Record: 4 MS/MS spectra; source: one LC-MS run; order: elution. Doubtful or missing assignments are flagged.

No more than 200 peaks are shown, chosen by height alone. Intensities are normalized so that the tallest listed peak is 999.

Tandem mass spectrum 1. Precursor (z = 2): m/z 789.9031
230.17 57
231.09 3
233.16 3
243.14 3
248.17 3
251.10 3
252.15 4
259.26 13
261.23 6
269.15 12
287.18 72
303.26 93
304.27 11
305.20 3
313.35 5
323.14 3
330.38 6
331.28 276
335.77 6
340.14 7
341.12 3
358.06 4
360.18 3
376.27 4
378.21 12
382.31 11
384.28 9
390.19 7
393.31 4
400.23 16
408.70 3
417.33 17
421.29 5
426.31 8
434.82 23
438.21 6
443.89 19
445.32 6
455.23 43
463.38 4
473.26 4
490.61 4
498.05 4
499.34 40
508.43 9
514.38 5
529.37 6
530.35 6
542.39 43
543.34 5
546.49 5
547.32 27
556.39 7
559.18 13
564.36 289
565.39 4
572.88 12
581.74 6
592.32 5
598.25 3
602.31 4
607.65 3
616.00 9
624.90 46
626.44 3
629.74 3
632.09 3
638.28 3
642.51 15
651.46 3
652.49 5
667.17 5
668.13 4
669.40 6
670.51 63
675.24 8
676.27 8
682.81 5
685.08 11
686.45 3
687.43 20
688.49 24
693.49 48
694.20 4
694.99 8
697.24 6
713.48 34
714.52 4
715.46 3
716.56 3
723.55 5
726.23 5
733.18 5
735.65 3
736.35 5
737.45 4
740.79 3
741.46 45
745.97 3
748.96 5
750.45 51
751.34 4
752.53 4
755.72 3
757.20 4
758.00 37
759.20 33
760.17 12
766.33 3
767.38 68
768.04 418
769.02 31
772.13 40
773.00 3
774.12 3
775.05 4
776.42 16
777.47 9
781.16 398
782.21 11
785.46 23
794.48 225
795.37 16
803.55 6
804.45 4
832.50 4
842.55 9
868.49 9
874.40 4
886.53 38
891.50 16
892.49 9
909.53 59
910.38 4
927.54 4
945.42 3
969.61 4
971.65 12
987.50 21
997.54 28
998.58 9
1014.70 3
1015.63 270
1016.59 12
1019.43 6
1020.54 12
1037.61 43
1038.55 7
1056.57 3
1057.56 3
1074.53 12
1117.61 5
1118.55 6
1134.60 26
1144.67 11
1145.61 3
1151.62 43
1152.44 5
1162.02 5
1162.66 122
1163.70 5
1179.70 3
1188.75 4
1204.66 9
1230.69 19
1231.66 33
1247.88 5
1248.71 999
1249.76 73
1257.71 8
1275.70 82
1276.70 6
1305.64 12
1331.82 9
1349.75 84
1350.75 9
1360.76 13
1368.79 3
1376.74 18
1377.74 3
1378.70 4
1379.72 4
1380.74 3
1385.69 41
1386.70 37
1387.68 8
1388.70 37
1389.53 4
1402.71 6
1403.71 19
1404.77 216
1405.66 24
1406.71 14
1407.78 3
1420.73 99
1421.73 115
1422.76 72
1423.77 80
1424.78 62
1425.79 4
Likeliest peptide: (tmt)-TPNQDTEFLER, probability 0.99
Calculated monoisotopic mass: 1577.7888 Da
Order taken from the database: none
Interpreted peaks:
| m/z | ion |
|---|---|
| 564.36 | y4+ |
| 693.49 | y5+ +E |
| 794.48 | y6+ +T |
| 909.53 | y7+ +D |
| 455.23 | y7++ |
| 1037.61 | y8+ +Q |
| 1151.62 | y9+ +N |
| 1248.71 | y10+ +P |
| 624.90 | y10++ |
| 331.28 | b1+ +(tmt)-T |
| 542.39 | b3+ +PN |
| 670.51 | b4+ +Q |
| 785.46 | b5+ +D |
| 886.53 | b6+ +T |
| 1015.63 | b7+ +E |
| 1162.66 | b8+ +F |
| 1275.70 | b9+ +L |
| 1404.77 | b10+ +E |
| 287.18 | y2-NH3+ |
| 547.32 | y4-NH3+ |
| 1231.66 | y10-NH3+ |
| 767.38 | b5-H2O+ |
| 997.54 | b7-H2O+ |
| 303.26 | a1+ |
| 987.50 | a7+ |
| 781.16 | prec-H2O++ |
| 543.34 | b3+ 13C |
| 565.39 | y4+ 13C |
| 795.37 | y6+ 13C |
| 910.38 | y7+ 13C |
| 1016.59 | b7+ 13C |
| 1038.55 | y8+ 13C |
| 1152.44 | y9+ 13C |
| 1163.70 | b8+ 13C |
| 1249.76 | y10+ 13C |
| 1276.70 | b9+ 13C |
| 1405.66 | b10+ 13C |

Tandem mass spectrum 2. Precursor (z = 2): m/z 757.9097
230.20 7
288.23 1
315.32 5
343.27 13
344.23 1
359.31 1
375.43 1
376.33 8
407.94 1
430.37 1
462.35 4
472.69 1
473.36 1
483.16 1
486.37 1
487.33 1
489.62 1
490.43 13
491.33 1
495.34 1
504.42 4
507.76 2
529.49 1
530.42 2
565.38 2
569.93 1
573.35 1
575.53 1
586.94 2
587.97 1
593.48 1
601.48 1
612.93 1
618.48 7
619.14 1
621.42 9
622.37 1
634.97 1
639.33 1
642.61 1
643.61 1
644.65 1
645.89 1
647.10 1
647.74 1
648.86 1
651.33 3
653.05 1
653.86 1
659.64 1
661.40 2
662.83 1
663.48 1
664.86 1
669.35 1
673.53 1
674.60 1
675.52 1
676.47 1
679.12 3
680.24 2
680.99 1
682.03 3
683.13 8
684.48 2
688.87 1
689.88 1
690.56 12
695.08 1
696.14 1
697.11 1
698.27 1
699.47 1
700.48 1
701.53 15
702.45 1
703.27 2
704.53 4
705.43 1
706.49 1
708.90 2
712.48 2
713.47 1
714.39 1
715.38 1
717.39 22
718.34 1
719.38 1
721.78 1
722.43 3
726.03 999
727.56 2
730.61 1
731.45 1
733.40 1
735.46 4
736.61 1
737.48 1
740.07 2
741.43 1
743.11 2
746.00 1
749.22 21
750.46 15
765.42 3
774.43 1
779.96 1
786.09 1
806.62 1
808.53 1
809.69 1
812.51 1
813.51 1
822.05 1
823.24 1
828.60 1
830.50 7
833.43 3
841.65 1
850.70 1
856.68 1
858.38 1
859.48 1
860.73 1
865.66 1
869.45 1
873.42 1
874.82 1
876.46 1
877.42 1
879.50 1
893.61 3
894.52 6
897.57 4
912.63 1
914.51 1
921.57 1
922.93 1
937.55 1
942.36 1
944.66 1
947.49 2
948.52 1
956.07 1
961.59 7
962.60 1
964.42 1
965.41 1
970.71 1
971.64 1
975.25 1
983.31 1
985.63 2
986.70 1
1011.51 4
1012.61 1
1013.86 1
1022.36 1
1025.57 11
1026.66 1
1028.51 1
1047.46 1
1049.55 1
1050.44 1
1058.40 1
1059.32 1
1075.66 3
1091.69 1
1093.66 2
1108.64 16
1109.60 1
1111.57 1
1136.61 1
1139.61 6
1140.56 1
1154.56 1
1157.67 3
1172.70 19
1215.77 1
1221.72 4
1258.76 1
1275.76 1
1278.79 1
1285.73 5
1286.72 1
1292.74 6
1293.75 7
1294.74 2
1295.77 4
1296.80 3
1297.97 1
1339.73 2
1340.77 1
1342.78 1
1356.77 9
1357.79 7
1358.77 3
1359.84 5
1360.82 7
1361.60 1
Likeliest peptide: (tmt)-LFMEM(ox)NQK(tmt), probability 0.70 / (tmt)-LFM(ox)EMNQK(tmt), probability 0.20
Interpreted peaks (top candidate):
| m/z | ion |
|---|---|
| 749.22 | prec-H2O++ |

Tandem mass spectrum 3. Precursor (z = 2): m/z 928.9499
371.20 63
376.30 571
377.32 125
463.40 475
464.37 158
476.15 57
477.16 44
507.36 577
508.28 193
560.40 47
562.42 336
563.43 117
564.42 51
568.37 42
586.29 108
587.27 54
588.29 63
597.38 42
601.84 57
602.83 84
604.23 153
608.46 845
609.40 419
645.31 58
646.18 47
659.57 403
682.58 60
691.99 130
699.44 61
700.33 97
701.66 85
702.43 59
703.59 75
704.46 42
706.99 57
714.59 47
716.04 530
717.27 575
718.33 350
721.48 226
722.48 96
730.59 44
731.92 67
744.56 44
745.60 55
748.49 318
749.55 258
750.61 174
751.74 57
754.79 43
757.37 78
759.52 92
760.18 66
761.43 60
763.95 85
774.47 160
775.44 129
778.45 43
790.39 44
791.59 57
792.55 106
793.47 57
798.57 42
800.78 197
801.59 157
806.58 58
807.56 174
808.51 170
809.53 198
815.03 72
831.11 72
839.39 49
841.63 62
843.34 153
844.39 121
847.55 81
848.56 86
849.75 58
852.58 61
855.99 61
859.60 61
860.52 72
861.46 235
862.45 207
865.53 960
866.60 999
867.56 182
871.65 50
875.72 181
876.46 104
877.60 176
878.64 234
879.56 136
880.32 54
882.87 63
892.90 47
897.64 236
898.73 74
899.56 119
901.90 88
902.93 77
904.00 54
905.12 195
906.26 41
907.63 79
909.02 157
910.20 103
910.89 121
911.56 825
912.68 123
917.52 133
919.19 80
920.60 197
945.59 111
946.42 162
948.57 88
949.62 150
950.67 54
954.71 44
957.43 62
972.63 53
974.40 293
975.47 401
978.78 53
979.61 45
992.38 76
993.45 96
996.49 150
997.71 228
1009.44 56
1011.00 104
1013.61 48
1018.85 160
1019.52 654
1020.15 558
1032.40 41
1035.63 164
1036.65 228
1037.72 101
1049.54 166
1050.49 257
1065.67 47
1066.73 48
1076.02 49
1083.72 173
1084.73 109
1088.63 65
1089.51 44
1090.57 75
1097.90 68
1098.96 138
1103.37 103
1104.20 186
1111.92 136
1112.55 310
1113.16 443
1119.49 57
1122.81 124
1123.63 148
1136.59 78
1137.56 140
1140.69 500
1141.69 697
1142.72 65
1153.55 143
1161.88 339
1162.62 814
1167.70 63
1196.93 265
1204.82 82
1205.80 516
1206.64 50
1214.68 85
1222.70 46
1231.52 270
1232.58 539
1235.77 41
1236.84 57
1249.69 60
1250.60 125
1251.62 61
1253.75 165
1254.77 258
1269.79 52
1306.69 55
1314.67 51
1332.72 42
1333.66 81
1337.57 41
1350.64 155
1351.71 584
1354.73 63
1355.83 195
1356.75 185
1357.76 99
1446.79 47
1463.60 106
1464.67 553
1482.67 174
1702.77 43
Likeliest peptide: (ac)-SDSGSQLGSMGSLTMK(tmt), probability 0.99
Calculated monoisotopic mass: 1855.8859 Da
Order taken from the database: S1-S5
Interpreted peaks:
| m/z | ion |
|---|---|
| 376.30 | y1+ +K(tmt) |
| 507.36 | y2+ +M |
| 608.46 | y3+ +T |
| 721.48 | y4+ +L |
| 808.51 | y5+ +S |
| 865.53 | y6+ +G |
| 996.49 | y7+ +M |
| 1083.72 | y8+ +S |
| 1140.69 | y9+ +G |
| 1253.75 | y10+ +L |
| 476.15 | b5+ |
| 604.23 | b6+ +Q |
| 717.27 | b7+ +L |
| 774.47 | b8+ +G |
| 861.46 | b9+ +S |
| 992.38 | b10+ +M |
| 1049.54 | b11+ +G |
| 1136.59 | b12+ +S |
| 1249.69 | b13+ +L |
| 1350.64 | b14+ +T |
| 847.55 | y6-H2O+ |
| 1065.67 | y8-H2O+ |
| 1123.63 | y9-NH3+ |
| 1235.77 | y10-H2O+ |
| 371.20 | b4-H2O+ |
| 586.29 | b6-H2O+ |
| 700.33 | b7-NH3+ |
| 757.37 | b8-NH3+ |
| 843.34 | b9-H2O+ |
| 974.40 | b10-H2O+ |
| 1032.40 | b11-NH3+ |
| 1119.49 | b12-NH3+ |
| 1231.52 | b13-H2O+ |
| 1232.58 | b13-NH3+ |
| 1463.60 | b15-H2O+ |
| 1464.67 | b15-NH3+ |
| 377.32 | y1+ 13C |
| 508.28 | y2+ 13C |
| 609.40 | y3+ 13C |
| 718.33 | b7+ 13C |
| 722.48 | y4+ 13C |
| 1084.73 | y8+ 13C |

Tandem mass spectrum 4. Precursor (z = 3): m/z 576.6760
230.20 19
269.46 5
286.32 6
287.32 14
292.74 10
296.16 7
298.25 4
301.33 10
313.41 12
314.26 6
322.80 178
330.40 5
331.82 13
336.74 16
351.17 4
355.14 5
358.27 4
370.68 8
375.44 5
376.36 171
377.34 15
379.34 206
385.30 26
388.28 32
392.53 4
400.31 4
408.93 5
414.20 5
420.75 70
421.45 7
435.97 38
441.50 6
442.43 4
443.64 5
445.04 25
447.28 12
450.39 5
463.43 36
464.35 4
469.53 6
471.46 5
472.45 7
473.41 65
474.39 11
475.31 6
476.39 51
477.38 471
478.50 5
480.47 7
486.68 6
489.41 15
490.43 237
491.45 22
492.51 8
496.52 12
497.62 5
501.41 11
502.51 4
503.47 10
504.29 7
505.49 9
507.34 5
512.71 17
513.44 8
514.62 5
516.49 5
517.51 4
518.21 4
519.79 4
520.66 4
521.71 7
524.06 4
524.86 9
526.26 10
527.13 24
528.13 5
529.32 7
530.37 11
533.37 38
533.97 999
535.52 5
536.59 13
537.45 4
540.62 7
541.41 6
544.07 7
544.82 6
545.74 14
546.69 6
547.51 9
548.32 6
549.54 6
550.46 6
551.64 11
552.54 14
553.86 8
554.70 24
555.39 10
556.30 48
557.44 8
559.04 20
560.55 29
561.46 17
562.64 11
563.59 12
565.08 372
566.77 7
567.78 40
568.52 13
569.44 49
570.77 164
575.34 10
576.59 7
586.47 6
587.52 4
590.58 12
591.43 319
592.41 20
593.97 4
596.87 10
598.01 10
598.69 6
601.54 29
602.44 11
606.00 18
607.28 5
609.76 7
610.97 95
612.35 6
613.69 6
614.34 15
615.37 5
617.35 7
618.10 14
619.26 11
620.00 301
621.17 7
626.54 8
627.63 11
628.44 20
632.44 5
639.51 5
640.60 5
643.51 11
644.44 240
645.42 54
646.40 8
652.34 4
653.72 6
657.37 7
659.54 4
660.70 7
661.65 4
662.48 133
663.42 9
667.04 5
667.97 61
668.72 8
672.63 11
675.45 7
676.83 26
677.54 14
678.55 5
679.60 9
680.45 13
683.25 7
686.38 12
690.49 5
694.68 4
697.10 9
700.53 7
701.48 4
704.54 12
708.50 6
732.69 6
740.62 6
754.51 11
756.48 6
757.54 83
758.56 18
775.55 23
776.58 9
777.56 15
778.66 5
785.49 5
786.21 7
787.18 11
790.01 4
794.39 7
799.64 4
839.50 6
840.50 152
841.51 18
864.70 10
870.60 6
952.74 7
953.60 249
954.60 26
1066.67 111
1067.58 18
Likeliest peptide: (tmt)-MDVPPAILATNK(tmt), probability 0.99
Calculated monoisotopic mass: 1727.0057 Da
Order taken from the database: M1-D2, V3-A6
Interpreted peaks:
| m/z | ion |
|---|---|
| 376.36 | y1+ +K(tmt) |
| 490.43 | y2+ +N |
| 591.43 | y3+ +T |
| 662.48 | y4+ +A |
| 775.55 | y5+ +L |
| 388.28 | y5++ |
| 445.04 | y6++ +I |
| 476.39 | b2+ +(tmt)-MD |
| 840.50 | b6+ |
| 420.75 | b6++ |
| 953.60 | b7+ +I |
| 477.38 | b7++ |
| 1066.67 | b8+ +L |
| 533.97 | b8++ |
| 569.44 | b9++ +A |
| 620.00 | b10++ +T |
| 473.41 | y2-NH3+ |
| 757.54 | y5-H2O+ |
| 435.97 | y6-H2O++ |
| 560.55 | b9-H2O++ |
| 610.97 | b10-H2O++ |
| 667.97 | b11-H2O++ |
| 644.44 | y4-H2O+ or a4+ |
| 570.77 | prec-H2O+++ |
| 377.34 | y1+ 13C |
| 474.39 | y2-NH3+ 13C |
| 491.45 | y2+ 13C |
| 592.41 | y3+ 13C |
| 663.42 | y4+ 13C |
| 758.56 | y5-H2O+ 13C |
| 776.58 | y5+ 13C |
| 841.51 | b6+ 13C |
| 954.60 | b7+ 13C |
| 1067.58 | b8+ 13C |

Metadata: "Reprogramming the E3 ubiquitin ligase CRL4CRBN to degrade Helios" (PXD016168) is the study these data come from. Taxon: Homo sapiens. Sample details: run type: fraction series; strain: Jurkat; material: cells; health: T-cell acute lymphoblastic leukemia cell line; time: 4 hours; tmt channels: vehicle (DMSO) x3, ALV1 1 µM, ALV2 1 µM; fraction: 16. Protease for the digest: trypsin. Instrument and fragmentation method: Orbitrap Fusion Lumos, CID. Fragments were measured at unit resolution, so match them within 0.5 m/z.